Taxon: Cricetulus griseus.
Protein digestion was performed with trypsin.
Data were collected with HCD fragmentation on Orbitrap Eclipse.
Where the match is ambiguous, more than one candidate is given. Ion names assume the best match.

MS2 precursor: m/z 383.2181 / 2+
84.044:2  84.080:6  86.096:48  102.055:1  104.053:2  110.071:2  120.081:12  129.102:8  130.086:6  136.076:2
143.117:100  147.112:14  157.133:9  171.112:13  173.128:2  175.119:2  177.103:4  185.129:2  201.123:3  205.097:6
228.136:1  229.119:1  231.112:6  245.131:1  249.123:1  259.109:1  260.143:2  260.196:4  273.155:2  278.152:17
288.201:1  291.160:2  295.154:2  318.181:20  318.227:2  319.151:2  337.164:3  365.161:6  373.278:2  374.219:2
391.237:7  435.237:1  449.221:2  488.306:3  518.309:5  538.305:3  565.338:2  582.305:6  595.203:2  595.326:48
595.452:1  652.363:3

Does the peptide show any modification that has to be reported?
No, nothing to report.

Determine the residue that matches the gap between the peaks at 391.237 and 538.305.
With a residue mass of 147.068, phenylalanine (F) matches the gap of 147.068.

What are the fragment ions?
147.112 = y1 +K | 278.152 = y2 +M | 391.237 = y3 +L | 538.305 = y4 +F | 595.326 = y5 +G | 171.112 = b2 +GI | 228.136 = b3 +G | 129.102 = y1-H2O | 130.086 = y1-NH3 | 260.143 = y2-H2O | 143.117 = a2 | 177.103 = GF-CO internal | 205.097 = GF internal | 245.131 = LM internal | 318.181 = IGF internal | 449.221 = GFLM internal | 84.080 = imm(K-NH3) | 86.096 = imm(L/I) | 104.053 = imm(M) | 120.081 = imm(F)

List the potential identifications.
GIGFLMK
Certainty: 0.99

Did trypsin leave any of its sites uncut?
Count: 0.

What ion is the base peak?
m/z 143.117, ion a2, the first 2 residues (GI), charge 1+, minus CO.

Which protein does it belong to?
Translational activator GCN1 (I79_001227, G3GU75), residues 2598 to 2604; the same sequence is also encoded elsewhere (other genes: 2).